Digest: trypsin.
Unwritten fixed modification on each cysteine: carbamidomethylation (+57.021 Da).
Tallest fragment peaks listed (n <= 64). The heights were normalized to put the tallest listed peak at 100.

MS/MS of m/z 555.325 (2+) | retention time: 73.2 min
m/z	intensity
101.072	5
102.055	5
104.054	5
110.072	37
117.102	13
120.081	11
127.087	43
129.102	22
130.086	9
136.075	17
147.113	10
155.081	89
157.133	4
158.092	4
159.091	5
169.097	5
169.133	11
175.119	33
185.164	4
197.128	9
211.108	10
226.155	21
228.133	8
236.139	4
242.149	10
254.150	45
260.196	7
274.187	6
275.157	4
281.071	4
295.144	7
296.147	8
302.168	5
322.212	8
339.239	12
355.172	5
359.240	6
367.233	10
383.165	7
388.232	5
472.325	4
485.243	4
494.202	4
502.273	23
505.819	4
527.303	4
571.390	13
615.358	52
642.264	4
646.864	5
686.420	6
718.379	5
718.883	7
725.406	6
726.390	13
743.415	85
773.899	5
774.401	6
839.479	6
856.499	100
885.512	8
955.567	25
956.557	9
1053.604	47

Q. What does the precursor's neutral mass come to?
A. The expression (m/z − 1.00728) × 2 evaluates to 1108.635 Da.

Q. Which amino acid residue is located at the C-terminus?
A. Arginine, symbol R.

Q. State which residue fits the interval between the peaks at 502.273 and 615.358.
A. The spacing comes out at 113.085. That corresponds to leucine or isoleucine (L/I), residue mass 113.084.

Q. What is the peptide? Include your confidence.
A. GPVLQLNNVR
ID confidence: high

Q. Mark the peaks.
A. 101.072 -> imm(Q), 127.087 -> a2, 155.081 -> b2, 158.092 -> y1-NH3, 169.133 -> PV-CO internal, 175.119 -> y1, 197.128 -> PV internal, 226.155 -> a3, 228.133 -> LN internal, 236.139 -> b3-H2O, 242.149 -> LQ internal, 254.150 -> b3, 274.187 -> y2, 339.239 -> a4, 367.233 -> b4, 388.232 -> y3, 485.243 -> y4-NH3, 502.273 -> y4, 615.358 -> y5, 726.390 -> y6-NH3, 743.415 -> y6, 839.479 -> y7-NH3, 856.499 -> y7, 955.567 -> y8

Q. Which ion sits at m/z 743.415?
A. m/z 743.415, ion y6, the last 6 residues (QLNNVR), charge 1+.

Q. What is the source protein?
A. Cell surface glycoprotein MUC18 (Mcam, Q8R2Y2), residues 391 to 400.